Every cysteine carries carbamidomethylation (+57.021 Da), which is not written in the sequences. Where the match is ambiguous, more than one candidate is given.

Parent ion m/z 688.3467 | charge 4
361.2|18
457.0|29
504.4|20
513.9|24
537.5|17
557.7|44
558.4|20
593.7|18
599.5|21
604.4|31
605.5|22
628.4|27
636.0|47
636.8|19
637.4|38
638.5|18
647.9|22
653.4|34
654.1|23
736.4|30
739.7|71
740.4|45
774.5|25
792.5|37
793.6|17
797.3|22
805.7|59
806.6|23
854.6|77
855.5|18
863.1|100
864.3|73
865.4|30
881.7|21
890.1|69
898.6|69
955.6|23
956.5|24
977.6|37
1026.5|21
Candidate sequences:
- KSQIFSTYADNQPGVHIQVFEGER, 0.99
Modifications: none; Formula: C122H184N34O39; Calculated mass: 2749.3460 Da; Bond coverage: 11 of 23; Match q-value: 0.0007; Protein match: Heat shock protein 70 (Q6WGI4); Measured neutral mass: 2749.358 Da; Order taken from the database: K1-F5, S6-T7, Q12-P13, G14-H16, I17-Q18, F20-E21, G22-R24
Annotated peaks:
361.2,y3+
513.9,b9++
537.5,y14+++
599.5,y16+++
604.4,b5+
628.4,b11++
636.0,y11++
637.4,y5+
638.5,y5+ isotope
736.4,y6+
774.5,b7-H2O+
792.5,b7+
793.6,b7+ isotope
805.7,y14++
863.1,y15++
898.6,y16++
955.6,b8+
977.6,y8+
1026.5,b9+

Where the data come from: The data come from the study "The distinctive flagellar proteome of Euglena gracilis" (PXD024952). The sample was taken from Euglena gracilis. Experimental condition: strain: Z1; medium: Hutner's medium; material: flagellar fraction. Proteolytic enzyme: trypsin. Spectra from LTQ Orbitrap Velos, fragmentation method CID. MS2 resolution: low (0.5 m/z tolerance).